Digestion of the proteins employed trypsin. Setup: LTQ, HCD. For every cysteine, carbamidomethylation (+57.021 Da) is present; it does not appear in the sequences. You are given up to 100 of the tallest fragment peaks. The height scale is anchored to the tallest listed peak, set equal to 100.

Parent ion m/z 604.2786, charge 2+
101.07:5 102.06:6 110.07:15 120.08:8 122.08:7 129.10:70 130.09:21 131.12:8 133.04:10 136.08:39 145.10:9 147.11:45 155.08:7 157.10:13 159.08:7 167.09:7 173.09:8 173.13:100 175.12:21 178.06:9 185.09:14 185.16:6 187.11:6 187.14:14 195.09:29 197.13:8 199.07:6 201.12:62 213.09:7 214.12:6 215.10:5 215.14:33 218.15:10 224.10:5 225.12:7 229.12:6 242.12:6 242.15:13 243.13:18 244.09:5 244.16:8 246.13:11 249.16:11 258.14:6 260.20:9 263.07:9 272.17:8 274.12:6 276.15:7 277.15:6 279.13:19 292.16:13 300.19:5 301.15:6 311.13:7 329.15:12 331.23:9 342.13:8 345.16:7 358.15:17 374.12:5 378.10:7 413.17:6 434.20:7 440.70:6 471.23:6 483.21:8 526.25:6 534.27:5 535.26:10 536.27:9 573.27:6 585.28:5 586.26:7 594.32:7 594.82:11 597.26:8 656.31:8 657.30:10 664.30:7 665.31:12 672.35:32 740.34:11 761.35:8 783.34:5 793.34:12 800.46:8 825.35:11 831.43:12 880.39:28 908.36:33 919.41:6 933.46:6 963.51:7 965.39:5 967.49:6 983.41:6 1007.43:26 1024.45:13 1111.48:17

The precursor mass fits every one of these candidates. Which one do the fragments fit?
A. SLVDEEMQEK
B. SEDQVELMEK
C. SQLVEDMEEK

Option A. Matched fragment ions of the b and y series: 9 for A, 2 for B and 2 for C.

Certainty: 0.99
Ions assigned:
imm. Q	101.07
imm. E	102.06
y1-H2O	129.10
y1-NH3	130.09
y1	147.11
a2	173.13
b2	201.12
y2-H2O	258.14
y2	276.15
b3	300.19
int DEE	374.12
b5-H2O	526.25
y4	535.26
y5	664.30
y6	793.34
y7	908.36
y8	1007.43